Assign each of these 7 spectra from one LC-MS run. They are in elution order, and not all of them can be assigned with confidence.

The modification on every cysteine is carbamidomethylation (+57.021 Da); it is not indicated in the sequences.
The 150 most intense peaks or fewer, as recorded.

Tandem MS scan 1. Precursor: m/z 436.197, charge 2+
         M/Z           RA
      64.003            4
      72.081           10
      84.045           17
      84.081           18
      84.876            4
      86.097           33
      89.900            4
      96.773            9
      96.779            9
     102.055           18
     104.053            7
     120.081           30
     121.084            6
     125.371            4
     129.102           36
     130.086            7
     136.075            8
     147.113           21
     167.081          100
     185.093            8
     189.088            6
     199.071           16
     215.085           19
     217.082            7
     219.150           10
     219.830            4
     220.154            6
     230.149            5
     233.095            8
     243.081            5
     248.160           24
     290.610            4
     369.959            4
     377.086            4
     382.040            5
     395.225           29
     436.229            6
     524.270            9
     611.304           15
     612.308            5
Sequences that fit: {"EMSEFTK": "confident"}
Calculated mass: 870.3793 Da
Measured neutral mass: 870.379 Da
Fragment ions: [(84.045, "imm E-H2O"), (84.081, "imm K-NH3"), (102.055, "a1"), (104.053, "imm M"), (120.081, "imm F"), (121.084, "imm F isotope"), (129.102, "y1-H2O"), (130.086, "y1-NH3"), (147.113, "y1"), (230.149, "y2-H2O"), (233.095, "a2"), (243.081, "b2-H2O"), (248.160, "y2"), (395.225, "y3"), (524.270, "y4"), (611.304, "y5"), (612.308, "y5 isotope")]

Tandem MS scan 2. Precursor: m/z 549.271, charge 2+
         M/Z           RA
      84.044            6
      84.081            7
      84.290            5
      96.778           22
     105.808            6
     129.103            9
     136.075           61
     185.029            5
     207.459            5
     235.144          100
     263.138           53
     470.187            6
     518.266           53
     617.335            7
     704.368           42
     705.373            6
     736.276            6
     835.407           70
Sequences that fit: {"YVMSVGATNR": "fairly confident"}
Calculated mass: 1096.5335 Da
Protein's organism: Bacillus subtilis
Measured neutral mass: 1096.527 Da
Fragment ions: [(136.075, "imm Y"), (235.144, "a2"), (263.138, "b2"), (518.266, "y5"), (617.335, "y6"), (704.368, "y7"), (705.373, "y7 isotope"), (835.407, "y8")]

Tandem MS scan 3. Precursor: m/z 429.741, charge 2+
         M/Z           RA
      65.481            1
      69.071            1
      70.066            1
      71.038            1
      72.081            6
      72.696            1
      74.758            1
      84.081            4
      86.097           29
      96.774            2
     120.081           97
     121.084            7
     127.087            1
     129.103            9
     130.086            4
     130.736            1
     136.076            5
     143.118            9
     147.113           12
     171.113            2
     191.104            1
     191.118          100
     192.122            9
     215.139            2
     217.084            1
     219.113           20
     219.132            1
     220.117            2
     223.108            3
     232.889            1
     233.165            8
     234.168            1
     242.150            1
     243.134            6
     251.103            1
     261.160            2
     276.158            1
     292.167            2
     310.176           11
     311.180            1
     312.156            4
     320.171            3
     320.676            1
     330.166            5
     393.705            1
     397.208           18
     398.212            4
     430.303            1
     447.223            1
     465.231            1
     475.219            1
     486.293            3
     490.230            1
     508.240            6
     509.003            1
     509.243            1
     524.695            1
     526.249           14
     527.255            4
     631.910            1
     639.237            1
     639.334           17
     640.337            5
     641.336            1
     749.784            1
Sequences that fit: {"AVAMPLEK": "fairly confident"}
Calculated mass: 857.4681 Da
Protein's organism: Bacillus subtilis
Measured neutral mass: 857.467 Da
Fragment ions: [(70.066, "imm P"), (72.081, "imm V"), (84.081, "imm K-NH3"), (86.097, "imm L/I"), (129.103, "y1-H2O"), (130.086, "y1-NH3"), (143.118, "a2"), (147.113, "y1"), (171.113, "b2"), (242.150, "b3"), (276.158, "y2"), (486.293, "y4")]

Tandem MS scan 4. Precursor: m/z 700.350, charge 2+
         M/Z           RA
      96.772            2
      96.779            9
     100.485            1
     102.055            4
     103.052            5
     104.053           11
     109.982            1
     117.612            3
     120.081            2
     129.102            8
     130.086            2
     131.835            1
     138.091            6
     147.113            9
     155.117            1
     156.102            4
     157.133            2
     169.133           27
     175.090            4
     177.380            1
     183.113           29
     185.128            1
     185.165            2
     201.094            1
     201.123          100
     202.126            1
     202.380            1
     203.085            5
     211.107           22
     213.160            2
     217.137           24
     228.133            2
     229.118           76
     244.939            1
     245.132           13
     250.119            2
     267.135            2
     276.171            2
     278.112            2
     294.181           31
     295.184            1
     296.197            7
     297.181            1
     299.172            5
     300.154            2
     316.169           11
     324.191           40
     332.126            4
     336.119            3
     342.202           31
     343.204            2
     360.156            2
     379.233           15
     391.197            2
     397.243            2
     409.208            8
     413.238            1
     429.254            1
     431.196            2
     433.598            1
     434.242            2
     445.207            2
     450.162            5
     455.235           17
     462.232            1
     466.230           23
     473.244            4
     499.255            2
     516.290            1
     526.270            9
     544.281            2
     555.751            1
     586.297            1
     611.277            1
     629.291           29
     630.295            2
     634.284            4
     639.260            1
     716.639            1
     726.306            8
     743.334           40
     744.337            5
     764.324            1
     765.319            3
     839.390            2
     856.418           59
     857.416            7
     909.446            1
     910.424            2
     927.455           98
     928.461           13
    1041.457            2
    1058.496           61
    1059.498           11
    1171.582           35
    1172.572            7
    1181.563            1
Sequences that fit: {"EVLMALNYGDFK": "confident"}
Calculated mass: 1398.6853 Da
Protein's organism: Bacillus subtilis
Measured neutral mass: 1398.685 Da
Fragment ions: [(102.055, "a1"), (104.053, "imm M"), (120.081, "imm F"), (129.102, "y1-H2O"), (130.086, "y1-NH3"), (147.113, "y1"), (157.133, "int. AL-CO"), (175.090, "int. MA-CO"), (185.128, "int. AL"), (185.165, "int. VL-CO"), (201.123, "a2"), (202.126, "a2 isotope"), (203.085, "int. MA"), (211.107, "b2-H2O"), (213.160, "int. VL"), (217.137, "int. LM-CO"), (228.133, "int. LN"), (229.118, "b2"), (245.132, "int. LM"), (250.119, "int. NY-CO"), (276.171, "y2-H2O"), (278.112, "int. NY"), (294.181, "y2"), (295.184, "y2 isotope"), (299.172, "int. ALN"), (316.169, "int. LMA"), (324.191, "b3-H2O"), (336.119, "int. YGD"), (342.202, "b3"), (343.204, "b3 isotope"), (391.197, "y3-H2O"), (409.208, "y3"), (429.254, "int. LMAL"), (450.162, "int. NYGD"), (455.235, "b4-H2O"), (462.232, "int. ALNY"), (466.230, "y4"), (473.244, "b4"), (526.270, "b5-H2O"), (544.281, "b5"), (586.297, "y10(2+)"), (611.277, "y5-H2O"), (629.291, "y5"), (630.295, "y5 isotope"), (726.306, "y6-NH3"), (743.334, "y6"), (744.337, "y6 isotope"), (839.390, "y7-NH3"), (856.418, "y7"), (857.416, "y7 isotope"), (909.446, "y8-H2O"), (910.424, "y8-NH3"), (927.455, "y8"), (928.461, "y8 isotope"), (1058.496, "y9"), (1059.498, "y9 isotope"), (1171.582, "y10")]

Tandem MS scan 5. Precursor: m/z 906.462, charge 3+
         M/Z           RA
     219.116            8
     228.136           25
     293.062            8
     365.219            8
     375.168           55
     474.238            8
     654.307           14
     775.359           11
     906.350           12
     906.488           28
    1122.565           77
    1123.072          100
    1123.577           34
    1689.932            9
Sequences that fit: {"LNM[+15.9949]VPDAAEAVIEGPKNEEILSSFK": "tentative"}
Measured neutral mass: 2716.364 Da
Fragment ions: [(228.136, "b2"), (375.168, "b3"), (474.238, "b4"), (1122.565, "y21(2+)"), (1123.072, "y21(2+) isotope"), (1123.577, "y21(2+) 2nd isotope"), (1689.932, "y15")]

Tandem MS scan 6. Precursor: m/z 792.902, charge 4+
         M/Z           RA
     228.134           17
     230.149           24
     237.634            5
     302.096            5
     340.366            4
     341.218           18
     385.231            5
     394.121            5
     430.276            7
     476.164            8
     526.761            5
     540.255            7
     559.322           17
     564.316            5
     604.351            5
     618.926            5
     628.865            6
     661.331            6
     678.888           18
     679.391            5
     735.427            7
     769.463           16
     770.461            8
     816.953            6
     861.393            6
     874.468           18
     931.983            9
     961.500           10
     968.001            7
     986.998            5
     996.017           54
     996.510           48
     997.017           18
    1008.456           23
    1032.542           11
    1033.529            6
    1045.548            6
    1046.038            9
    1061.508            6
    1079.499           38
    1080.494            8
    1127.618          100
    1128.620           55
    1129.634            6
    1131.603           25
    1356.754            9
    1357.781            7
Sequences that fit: {"SSDADKLSGFAVGADDYITKPFNPLELAAR": "fairly confident"}
Calculated mass: 3167.5775 Da
Protein's organism: Bacillus subtilis
Measured neutral mass: 3167.579 Da
Fragment ions: [(228.134, "int. AVG"), (230.149, "int. TK"), (302.096, "int. DAD"), (385.231, "y7(2+)"), (394.121, "int. DDY"), (430.276, "y4"), (476.164, "b5"), (540.255, "b11(2+)"), (559.322, "y5"), (564.316, "y10(2+)"), (678.888, "y12(2+)"), (679.391, "y12(2+) isotope"), (735.427, "y13(2+)"), (769.463, "y7"), (770.461, "y7 isotope"), (816.953, "y14(2+)"), (861.393, "b9"), (874.468, "y15(2+)"), (931.983, "y16(2+)"), (986.998, "y18-H2O(2+)"), (996.017, "y18(2+)"), (996.510, "y18(2+) isotope"), (997.017, "y18(2+) 2nd isotope"), (1008.456, "b10"), (1045.548, "y19(2+)"), (1061.508, "b11-H2O"), (1079.499, "b11"), (1080.494, "b11 isotope"), (1127.618, "y10"), (1128.620, "y10 isotope"), (1356.754, "y12")]

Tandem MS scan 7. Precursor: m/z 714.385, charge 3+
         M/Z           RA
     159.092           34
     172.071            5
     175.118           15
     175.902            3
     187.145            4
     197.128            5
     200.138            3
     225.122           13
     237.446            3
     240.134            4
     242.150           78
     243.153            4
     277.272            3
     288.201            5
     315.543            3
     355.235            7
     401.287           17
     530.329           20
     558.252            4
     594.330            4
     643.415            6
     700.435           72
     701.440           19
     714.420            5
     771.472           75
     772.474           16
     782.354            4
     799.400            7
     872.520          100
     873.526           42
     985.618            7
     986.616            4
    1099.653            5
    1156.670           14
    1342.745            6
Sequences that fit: {"LQIGGSDQWGNITAGLELIR": "confident"}
Calculated mass: 2140.1277 Da
Protein's organism: Bacillus subtilis
Measured neutral mass: 2140.133 Da
Fragment ions: [(159.092, "imm W"), (172.071, "int. GN"), (175.118, "y1"), (225.122, "b2-NH3"), (242.150, "b2"), (243.153, "b2 isotope"), (288.201, "y2"), (355.235, "b3"), (401.287, "y3"), (530.329, "y4"), (643.415, "y5"), (700.435, "y6"), (701.440, "y6 isotope"), (771.472, "y7"), (772.474, "y7 isotope"), (799.400, "b8"), (872.520, "y8"), (873.526, "y8 isotope"), (985.618, "y9"), (986.616, "y9 isotope"), (1099.653, "y10"), (1156.670, "y11"), (1342.745, "y12")]

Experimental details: The study's record names Escherichia coli and Bacillus subtilis subsp. subtilis 6051-HGW. Protein digestion was performed with trypsin. Mass spectrometer Q Exactive Plus, fragmentation HCD.